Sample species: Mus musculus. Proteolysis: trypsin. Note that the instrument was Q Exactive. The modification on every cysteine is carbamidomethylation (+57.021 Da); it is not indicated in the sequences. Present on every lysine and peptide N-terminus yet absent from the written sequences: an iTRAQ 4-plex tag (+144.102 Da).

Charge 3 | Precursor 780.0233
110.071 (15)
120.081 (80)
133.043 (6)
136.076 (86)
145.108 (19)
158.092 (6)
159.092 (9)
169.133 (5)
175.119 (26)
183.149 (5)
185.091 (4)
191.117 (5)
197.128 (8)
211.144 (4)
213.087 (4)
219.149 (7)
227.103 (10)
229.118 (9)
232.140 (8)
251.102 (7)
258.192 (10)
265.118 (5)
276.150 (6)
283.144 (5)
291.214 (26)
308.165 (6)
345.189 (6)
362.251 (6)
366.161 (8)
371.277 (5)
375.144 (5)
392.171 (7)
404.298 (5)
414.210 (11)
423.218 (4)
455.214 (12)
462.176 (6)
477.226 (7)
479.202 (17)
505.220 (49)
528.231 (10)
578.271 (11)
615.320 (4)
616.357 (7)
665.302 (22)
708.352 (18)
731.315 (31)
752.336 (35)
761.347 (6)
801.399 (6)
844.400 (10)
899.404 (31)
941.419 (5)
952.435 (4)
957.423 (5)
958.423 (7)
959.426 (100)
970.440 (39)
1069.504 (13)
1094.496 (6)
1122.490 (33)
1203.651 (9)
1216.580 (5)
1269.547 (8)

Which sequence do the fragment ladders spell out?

Since the precursor at m/z 780.0233 has charge 3+, its neutral mass is 2337.048 Da.

y series from the C-terminal end, starting value H2O + H+ (19.018):
y1 175.119: +156.101 = R
y2 232.140: +57.021 = G
y3 392.171: +160.031 = C(+57.02)
y4 479.202: +87.031 = S
y5 578.271: +99.069 = V
y6 665.302: +87.031 = S
y7 752.336: +87.034 = S
y8 899.404: +147.068 = F
y9 970.440: +71.036 = A
y10 1069.504: +99.064 = V
y11 1216.580: +147.076 = F
Delta mass, final y ion to intact peptide (MH+): 1121.48 = an open gap

b ladder as read from the N-terminus, with a proton (1.007) as the base:
b2 345.189: +344.182 = a gap that could be A + E, after taking off the terminal +144.10
b3 505.220: +160.031 = C(+57.02)
b5 731.315: +226.095 = a gap that could be E + P
b6 844.400: +113.085 = L/I
b7 959.426: +115.026 = D
b8 1122.490: +163.064 = Y
b9 1269.547: +147.057 = F

These steps get as far as <gap 344.182>C<gap 226.095>LDYFVAFSSVSCGR, leaving the gaps open. L stands for leucine or isoleucine, which have the same mass.

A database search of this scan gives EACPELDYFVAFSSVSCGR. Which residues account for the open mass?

- (itraq4)-EA: calculated 344.182, observed 344.182
- PE: calculated 226.095, observed 226.095
Its calculated mass is 2337.053 Da, and the precursor gives 2337.048.

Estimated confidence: near certain, 99%
Interpreted peaks:
m/z 120.081: F immonium
m/z 133.043: C(cam) immonium
m/z 136.076: Y immonium
m/z 145.108: whole tag
m/z 158.092: y1-NH3
m/z 175.119: y1
m/z 227.103: PE internal
m/z 229.118: LD internal
m/z 232.140: y2
m/z 345.189: b2
m/z 375.144: y3-NH3
m/z 392.171: y3
m/z 455.214: PELD internal
m/z 462.176: y4-NH3
m/z 477.226: a3
m/z 479.202: y4
m/z 505.220: b3
m/z 578.271: y5
m/z 665.302: y6
m/z 731.315: b5
m/z 752.336: y7
m/z 844.400: b6
m/z 899.404: y8
m/z 941.419: b7-H2O
m/z 952.435: y9-H2O
m/z 959.426: b7
m/z 970.440: y9
m/z 1069.504: y10
m/z 1094.496: a8
m/z 1122.490: b8
m/z 1216.580: y11
m/z 1269.547: b9